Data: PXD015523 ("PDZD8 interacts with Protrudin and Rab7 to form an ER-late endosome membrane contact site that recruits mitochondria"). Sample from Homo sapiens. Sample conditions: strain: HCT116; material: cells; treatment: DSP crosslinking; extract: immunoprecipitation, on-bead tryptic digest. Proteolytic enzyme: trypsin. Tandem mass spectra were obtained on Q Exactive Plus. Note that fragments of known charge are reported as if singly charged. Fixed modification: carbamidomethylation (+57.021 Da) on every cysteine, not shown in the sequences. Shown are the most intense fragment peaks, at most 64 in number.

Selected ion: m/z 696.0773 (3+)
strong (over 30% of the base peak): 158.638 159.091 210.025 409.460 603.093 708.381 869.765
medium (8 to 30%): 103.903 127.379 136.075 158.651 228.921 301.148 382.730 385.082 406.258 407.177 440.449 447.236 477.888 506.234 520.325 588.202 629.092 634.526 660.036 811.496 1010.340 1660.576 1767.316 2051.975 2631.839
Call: VVLHPNYHQVDIGLIKLK
Posterior probability: 0.60
Other contenders: something unlisted (prob. 0.40)
Observed mass: 2085.210 Da
Peak labels: b12++ = 708.381 | Imm-Y = 136.075